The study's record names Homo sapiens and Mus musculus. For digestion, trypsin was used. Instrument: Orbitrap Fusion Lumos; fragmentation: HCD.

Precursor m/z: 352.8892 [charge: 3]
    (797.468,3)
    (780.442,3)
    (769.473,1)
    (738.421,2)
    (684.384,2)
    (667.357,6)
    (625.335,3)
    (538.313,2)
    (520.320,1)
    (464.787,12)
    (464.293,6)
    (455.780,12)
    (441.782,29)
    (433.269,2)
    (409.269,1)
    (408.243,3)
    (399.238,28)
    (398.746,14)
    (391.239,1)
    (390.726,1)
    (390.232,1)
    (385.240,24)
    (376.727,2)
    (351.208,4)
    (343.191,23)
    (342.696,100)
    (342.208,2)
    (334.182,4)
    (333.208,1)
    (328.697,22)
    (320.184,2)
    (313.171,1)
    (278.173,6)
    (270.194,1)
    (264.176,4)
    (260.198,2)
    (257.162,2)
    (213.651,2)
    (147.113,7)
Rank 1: RLREEILK
Reliability: 0.85
Other possibilities: RLREELLK, 0.10
Leucine and isoleucine cannot be told apart here.
PTMs: none; Molecular formula: C46H85N15O13; Observed mass: 1055.646 Da; Order not fixed by the main ion series: R1-L2
Annotation for the first candidate: y1 (147.11); y2 (260.20); b2 (270.19); b3++ (213.65); b4++ (278.17); b5 (684.38); b5++ (342.70); b6 (797.47); b6++ (399.24); b7++ (455.78); b3-NH3 (409.27); b4-NH3 (538.31); b5-NH3 (667.36); b5-NH3++ (334.18); b6-NH3 (780.44); b6-H2O++ (390.23); b6-NH3++ (390.73); a6 (769.47)